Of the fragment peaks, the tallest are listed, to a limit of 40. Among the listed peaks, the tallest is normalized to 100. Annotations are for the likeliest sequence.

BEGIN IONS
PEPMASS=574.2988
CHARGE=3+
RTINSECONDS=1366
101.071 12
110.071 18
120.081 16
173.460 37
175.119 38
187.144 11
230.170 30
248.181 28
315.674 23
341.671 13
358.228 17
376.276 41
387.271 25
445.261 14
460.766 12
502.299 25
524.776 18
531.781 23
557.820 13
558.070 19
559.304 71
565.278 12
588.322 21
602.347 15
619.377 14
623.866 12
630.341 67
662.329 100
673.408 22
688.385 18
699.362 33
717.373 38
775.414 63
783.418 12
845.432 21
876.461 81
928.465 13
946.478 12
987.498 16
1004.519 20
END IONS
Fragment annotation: y1 175.12, y3 387.27, y4 502.30, y5 662.33, y6 775.41, y7 876.46, y8 1004.52, b1 358.23, b2 445.26, b3 559.30, b4 630.34, b5 717.37, b6 845.43, b7 946.48, y8-NH3 987.50, b5-H2O 699.36, b7-H2O 928.47, a4 602.35, imm. Q 101.07, whole tag 230.17
Plausible peptides:
  [TMT6plex]-QSNASQTLC[Carbamidomethyl]DIVR [very strong, 99%]
PTMs: a TMT 6/10/11-plex tag on the N-terminus and carbamidomethylation on C9 | Theoretical neutral mass: 1719.8777 Da | Mass error: -1.8 ppm | Bond coverage: 11 of 12 | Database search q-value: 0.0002 | Taxon: Homo sapiens

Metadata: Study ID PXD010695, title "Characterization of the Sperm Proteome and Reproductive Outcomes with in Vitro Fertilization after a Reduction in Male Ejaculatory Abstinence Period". Sample species: Homo sapiens. The study asks why semen from a short ejaculatory abstinence gives better sperm quality and IVF outcomes. Normal men gave a semen sample after 3–7 days of abstinence and a second one after 1–3 hours, and sperm proteomes and protein lysine modifications were compared between the two abstinence periods. Sample conditions: material: sperm from semen; clinical group: normal. Protein digestion was performed with trypsin. For these measurements the instrument was Orbitrap Fusion and fragmentation was done by HCD.